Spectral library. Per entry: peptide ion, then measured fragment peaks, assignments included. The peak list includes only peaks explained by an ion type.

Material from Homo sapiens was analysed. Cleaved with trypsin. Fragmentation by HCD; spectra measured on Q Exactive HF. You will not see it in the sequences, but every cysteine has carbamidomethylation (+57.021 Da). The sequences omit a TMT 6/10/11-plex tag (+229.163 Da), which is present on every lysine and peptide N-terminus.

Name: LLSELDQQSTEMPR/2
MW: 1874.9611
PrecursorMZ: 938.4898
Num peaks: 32
112.087 3 R-NH3 immonium
158.092 6 y1-NH3
175.119 19 y1
230.170 100 whole tag
244.093 7 int DQ
255.145 20 y2-NH3
272.172 12 y2
315.259 26 a1
343.254 45 b1
386.186 4 y3-NH3
403.212 13 y3
428.344 6 a2
456.338 20 b2
543.371 11 b3
633.302 3 y5
644.418 7 a4
654.402 3 b4-H2O
672.413 24 b4
720.334 3 y6
785.497 12 b5
900.524 25 b6
958.441 5 y8-H2O
959.428 7 y8-NH3
976.452 26 y8
1028.583 7 b7
1091.481 3 y9
1156.639 3 b8
1204.563 4 y10
1420.636 6 y12
1421.641 7 y12 iso1
1533.721 6 y13
1534.725 6 y13 iso1
Estimated confidence: 99%

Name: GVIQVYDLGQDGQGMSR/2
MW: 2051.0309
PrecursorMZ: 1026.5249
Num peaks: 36
112.087 6 R-NH3 immonium
136.076 10 Y immonium
158.092 12 y1-NH3
175.119 25 y1
186.087 10 int GQ
230.170 100 whole tag
243.109 11 int GQG
245.124 12 y2-NH3
259.197 12 a1
279.097 6 int YD
287.191 70 b1
301.114 6 int GQD
358.136 6 int GQDG
358.265 76 a2
386.260 76 b2
433.186 9 y4-NH3
450.213 8 y4
471.349 14 a3
499.344 47 b3
599.409 11 a4
617.282 6 y6-H2O
618.266 5 y6-NH3
627.403 67 b4
635.293 97 y6
698.477 5 a5
726.470 26 b5
889.534 12 b6
935.400 8 y9
1004.561 27 b7
1048.484 37 y10
1117.646 7 b8
1163.508 6 y11
1326.572 8 y12
1327.578 9 y12 iso1
1425.639 6 y13
1536.679 6 y14-NH3
Estimated confidence: 99%